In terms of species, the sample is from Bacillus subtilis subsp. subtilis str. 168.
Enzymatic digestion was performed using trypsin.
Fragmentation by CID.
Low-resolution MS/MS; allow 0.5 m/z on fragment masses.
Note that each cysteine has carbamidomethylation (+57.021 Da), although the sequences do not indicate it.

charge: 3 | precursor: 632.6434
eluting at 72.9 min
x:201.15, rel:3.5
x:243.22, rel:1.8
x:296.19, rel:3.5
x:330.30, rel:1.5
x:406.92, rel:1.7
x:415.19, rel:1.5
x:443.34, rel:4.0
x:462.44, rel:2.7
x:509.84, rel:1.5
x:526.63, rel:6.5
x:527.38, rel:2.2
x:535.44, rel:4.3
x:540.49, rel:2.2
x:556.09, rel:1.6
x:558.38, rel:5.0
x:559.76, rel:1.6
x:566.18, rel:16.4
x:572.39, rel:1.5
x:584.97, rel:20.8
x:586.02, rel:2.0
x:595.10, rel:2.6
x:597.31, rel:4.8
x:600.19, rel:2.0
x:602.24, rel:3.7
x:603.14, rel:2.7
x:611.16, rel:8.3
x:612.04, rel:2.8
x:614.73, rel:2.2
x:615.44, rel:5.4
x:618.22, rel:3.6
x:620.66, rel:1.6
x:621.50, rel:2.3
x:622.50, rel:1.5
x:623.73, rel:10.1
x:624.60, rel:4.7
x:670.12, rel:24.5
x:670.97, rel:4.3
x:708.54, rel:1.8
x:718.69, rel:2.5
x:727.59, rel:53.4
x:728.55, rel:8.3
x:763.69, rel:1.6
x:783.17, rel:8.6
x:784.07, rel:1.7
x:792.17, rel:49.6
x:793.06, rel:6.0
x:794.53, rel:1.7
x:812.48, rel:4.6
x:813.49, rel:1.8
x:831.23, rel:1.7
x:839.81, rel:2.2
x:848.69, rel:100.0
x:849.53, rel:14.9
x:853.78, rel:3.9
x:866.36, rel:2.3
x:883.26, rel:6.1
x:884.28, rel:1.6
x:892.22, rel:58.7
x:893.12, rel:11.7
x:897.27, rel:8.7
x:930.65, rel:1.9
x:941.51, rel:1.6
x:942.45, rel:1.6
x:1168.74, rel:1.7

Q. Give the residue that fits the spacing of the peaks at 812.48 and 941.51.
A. Gap of 129.03 observed, consistent with residue mass 129.04 for glutamate (E).

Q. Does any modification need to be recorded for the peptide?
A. No reportable modification.

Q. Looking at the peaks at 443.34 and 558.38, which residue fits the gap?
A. The match is aspartate (D): gap 115.04, residue mass 115.03.

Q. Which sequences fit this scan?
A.
  ISLEDGIVQEPDHGCVK (99%)

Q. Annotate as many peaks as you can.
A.
812.48 → y7
941.51 → y8
535.44 → y9²⁺
584.97 → y10²⁺
670.12 → y12²⁺
727.59 → y13²⁺
792.17 → y14²⁺
848.69 → y15²⁺
566.18 → y15³⁺
892.22 → y16²⁺
201.15 → b2
443.34 → b4
558.38 → b5
615.44 → b6
462.44 → y8-H2O²⁺
783.17 → y14-H2O²⁺
296.19 → b3-H2O
597.31 → b6-H2O
813.49 → y7 iso1

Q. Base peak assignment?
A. That peak, m/z 848.69, is y15²⁺: the last 15 residues (LEDGIVQEPDHGCVK), charge 2+.

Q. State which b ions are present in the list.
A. b2, b4, b5 and b6.